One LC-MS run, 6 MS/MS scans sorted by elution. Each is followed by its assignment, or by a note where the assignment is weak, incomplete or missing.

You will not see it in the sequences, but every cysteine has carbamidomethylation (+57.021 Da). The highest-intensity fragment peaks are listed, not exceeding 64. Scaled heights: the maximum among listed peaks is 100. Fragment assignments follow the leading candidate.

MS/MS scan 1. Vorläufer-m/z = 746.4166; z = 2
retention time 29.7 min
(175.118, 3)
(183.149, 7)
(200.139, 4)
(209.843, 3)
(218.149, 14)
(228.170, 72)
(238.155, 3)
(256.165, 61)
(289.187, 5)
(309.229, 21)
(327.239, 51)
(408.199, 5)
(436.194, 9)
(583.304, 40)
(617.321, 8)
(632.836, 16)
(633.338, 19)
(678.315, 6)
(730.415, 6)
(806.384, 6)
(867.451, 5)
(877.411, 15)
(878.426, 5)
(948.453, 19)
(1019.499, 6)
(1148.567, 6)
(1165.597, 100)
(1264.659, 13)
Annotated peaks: no ion series assigned
Candidate: no confident match

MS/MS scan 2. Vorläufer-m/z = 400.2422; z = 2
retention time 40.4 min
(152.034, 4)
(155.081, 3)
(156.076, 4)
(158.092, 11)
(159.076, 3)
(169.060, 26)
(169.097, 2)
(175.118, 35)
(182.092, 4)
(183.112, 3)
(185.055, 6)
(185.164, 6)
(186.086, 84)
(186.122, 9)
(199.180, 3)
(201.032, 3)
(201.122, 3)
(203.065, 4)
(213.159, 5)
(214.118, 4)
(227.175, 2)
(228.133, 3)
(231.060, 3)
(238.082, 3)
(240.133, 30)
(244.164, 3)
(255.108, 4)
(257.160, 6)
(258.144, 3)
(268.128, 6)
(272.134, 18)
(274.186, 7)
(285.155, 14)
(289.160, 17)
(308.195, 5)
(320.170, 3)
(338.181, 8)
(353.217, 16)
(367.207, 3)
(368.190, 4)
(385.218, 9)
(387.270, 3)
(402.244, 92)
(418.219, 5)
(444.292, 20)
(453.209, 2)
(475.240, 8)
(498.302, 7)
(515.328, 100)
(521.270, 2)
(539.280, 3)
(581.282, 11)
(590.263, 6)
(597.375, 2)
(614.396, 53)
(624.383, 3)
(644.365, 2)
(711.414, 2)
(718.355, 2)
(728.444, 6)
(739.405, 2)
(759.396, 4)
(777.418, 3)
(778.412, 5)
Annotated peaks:
y_1: 175.118
y_3: 289.160
y_4: 402.244
y_5: 515.328
y_6: 614.396
b_2: 186.086
b_3: 285.155
y_3-NH3: 272.134
y_4-NH3: 385.218
y_5-NH3: 498.302
y_6-NH3: 597.375
b_2-NH3: 169.060
b_3-NH3: 268.128
a_2: 158.092
a_3: 257.160
int. VL-CO: 185.164
int. LI-CO: 199.180
int. VL: 213.159
int. LI: 227.175
int. QV: 228.133
Candidate: GQVLIGGR (prob. 85%) or something unlisted (prob. 15%)
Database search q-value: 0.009

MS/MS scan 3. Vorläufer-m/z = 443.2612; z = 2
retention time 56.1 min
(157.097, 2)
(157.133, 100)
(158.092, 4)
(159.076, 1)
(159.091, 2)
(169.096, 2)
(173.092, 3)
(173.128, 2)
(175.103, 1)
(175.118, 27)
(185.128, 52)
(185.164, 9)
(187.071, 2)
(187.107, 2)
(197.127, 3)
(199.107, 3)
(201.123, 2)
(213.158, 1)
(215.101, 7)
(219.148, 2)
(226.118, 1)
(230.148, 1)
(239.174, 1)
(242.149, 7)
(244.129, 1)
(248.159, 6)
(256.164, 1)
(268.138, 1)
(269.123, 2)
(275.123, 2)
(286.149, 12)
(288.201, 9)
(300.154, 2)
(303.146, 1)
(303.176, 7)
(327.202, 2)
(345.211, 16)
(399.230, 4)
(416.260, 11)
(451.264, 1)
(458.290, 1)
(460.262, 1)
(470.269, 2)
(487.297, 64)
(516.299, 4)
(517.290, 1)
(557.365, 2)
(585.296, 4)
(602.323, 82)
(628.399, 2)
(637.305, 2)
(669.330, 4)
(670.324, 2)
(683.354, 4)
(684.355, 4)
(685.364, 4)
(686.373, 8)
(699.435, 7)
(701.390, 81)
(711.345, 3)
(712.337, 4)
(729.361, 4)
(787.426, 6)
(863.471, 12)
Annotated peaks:
y_1: 175.118
y_3: 416.260
y_4: 487.297
y_5: 602.323
y_6: 701.390
b_2: 185.128
y_1-NH3: 158.092
y_5-NH3: 585.296
a_2: 157.133
int. DA-CO: 159.076
int. LV-CO: 185.164
int. DA: 187.071
int. VD-CO: 187.107
int. LV: 213.158
int. VD: 215.101
int. AK(ac): 242.149
Candidate: ALVDAAK(ac)R (prob. 90%)
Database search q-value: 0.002

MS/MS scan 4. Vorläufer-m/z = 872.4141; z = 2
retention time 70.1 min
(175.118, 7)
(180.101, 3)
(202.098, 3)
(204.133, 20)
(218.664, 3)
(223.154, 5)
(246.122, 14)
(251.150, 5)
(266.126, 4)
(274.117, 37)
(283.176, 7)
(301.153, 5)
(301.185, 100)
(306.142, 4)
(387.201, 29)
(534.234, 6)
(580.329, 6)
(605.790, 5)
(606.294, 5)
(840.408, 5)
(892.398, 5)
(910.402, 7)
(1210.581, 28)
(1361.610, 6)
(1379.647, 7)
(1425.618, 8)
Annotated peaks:
y_2: 204.133
y_3: 301.185
y_11: 1210.581
y_11 2+: 605.790
b_2: 274.117
b_3: 387.201
b_4: 534.234
y_3-H2O: 283.176
b_12-H2O: 1425.618
a_2: 246.122
precursor-CH4SO 2+: 840.408
y_11 2+ M+1: 606.294
Candidate: SWLM(ox)PMHQTDSLPGK (prob. 90%)
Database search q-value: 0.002

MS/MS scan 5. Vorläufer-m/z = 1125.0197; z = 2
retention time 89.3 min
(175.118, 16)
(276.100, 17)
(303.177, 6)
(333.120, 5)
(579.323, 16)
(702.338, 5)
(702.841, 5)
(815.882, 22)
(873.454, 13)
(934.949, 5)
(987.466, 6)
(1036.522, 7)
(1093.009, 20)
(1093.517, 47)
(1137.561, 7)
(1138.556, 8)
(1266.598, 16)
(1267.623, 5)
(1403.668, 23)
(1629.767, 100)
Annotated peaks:
y_1: 175.118
y_2: 303.177
y_4: 579.323
y_6: 873.454
y_7: 1036.522
y_8: 1137.561
y_9: 1266.598
y_10: 1403.668
y_10 2+: 702.338
y_12: 1629.767
y_16 2+: 987.466
b_2: 276.100
b_3: 333.120
y_10 2+ M+1: 702.841
y_8 M+1: 1138.556
Candidate: M(ox)QGSSLPEHETYFFYLQR (prob. 99%)
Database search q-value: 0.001

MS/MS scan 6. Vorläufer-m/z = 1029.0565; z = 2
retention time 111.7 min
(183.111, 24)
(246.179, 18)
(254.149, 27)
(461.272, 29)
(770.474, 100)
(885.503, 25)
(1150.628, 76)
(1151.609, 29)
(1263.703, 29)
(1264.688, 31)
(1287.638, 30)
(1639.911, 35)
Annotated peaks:
y_2: 246.179
y_4: 461.272
y_7: 770.474
y_8: 885.503
y_10: 1150.628
y_11: 1263.703
b_11: 1287.638
b_2-H2O: 183.111
b_3-H2O: 254.149
Candidate: LSAFFDILHQDPVLSQVK (prob. 90%)
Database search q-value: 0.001

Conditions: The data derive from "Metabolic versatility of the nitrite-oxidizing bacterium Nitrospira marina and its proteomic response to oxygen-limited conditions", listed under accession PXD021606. Origin (species): Nitrospira marina Nb-295. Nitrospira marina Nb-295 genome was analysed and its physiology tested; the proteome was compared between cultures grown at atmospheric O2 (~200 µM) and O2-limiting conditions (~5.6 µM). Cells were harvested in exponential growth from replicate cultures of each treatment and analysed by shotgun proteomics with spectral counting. Conditions of this sample: strain: Nb-295; material: cells. Digestion protease: trypsin. Instrument: Q Exactive.